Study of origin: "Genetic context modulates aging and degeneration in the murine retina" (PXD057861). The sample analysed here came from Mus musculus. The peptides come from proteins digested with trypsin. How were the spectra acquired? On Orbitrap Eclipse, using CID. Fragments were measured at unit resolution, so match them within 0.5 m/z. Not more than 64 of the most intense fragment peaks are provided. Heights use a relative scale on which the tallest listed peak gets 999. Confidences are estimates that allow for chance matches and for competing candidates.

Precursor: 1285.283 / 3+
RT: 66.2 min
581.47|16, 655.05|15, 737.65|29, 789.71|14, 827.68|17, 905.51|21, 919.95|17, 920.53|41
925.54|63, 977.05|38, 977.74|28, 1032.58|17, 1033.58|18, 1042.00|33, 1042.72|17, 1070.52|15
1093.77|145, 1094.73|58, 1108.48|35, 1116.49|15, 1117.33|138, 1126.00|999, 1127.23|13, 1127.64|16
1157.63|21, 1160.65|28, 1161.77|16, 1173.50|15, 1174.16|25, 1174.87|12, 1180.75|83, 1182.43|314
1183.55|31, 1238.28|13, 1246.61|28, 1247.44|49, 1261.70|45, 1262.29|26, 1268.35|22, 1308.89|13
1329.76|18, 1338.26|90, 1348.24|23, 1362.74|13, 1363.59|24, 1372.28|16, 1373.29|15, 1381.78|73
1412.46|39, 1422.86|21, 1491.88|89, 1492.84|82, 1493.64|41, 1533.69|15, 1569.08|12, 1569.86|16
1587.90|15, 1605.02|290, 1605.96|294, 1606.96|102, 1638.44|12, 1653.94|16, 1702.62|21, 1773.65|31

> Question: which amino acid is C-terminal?
Lysine, symbol K.

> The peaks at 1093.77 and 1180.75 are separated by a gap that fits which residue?
A difference of 86.98 is observed; it matches serine (S), residue mass 87.03.

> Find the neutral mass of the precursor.
Result 3852.827 Da; calc: (m/z − 1.00728) × 3.

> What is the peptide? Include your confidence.
1) (+304.21)-QADVADQQTTELPAENGETENQSPASEEEK(+304.21) (prob. 0.99)

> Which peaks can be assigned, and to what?
925.54	y5
1093.77	y7
1180.75	y8
1422.86	y10
977.05	y15 2+
1126.00	y18 2+
1182.43	y19 2+
1246.61	y20 2+
1160.65	b8
1261.70	b9
1491.88	b11
1605.02	b12
1094.73	y7 M+1
1161.77	b8 M+1
1492.84	b11 M+1
1605.96	b12 M+1

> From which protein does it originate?
Non-histone chromosomal protein HMG-14 (Hmgn1, P18608), residues 62 to 91.

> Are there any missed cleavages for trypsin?
None.